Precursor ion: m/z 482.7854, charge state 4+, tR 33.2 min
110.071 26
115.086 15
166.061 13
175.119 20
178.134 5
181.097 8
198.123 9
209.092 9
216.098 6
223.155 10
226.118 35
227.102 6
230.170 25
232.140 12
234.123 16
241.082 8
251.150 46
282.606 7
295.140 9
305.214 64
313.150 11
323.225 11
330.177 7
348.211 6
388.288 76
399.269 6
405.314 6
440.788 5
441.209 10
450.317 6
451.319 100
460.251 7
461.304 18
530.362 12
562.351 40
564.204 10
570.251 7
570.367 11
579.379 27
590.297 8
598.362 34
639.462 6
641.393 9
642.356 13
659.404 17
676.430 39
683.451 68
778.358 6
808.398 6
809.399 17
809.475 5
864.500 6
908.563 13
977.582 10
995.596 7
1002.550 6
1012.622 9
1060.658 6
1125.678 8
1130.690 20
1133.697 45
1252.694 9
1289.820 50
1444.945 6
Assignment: LHK(tmtpro)PQSQEPQK(tmtpro) (confidence 0.99)
Elemental formula: C73[13C]14H144N20[15N]4O24
Precursor error: -0.6 ppm
Matched intensity: 45%
Backbone bonds with an ion: 7 of 10
Neutral mass: 1927.112 Da
Residues whose order the peaks leave open: L1-H2, P4-Q5, Q7-E8
Annotation:
y1 451.319
y2 579.379
y3 676.430
b2 251.150
b3 683.451
b5 908.563
b6 995.596
b8 1252.694
y2-NH3 562.351
y3-NH3 659.404
y6-H2O 1002.550
b6-H2O 977.582
a2 223.155
PQS-H2O internal 295.140
PQS internal 313.150
PQSQ internal 441.209
PQSQE internal 570.251
Imm-H 110.071
cleaved tag 305.214

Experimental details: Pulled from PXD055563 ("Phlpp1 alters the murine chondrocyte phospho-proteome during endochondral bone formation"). The sample is from Mus musculus. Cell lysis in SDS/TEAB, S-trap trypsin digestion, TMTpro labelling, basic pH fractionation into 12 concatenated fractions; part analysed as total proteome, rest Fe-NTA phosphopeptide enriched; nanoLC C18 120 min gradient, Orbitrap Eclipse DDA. Conditions of this sample: material: chondrocytes; extract: total protein (unenriched); fraction: 06. Proteins were proteolysed with trypsin.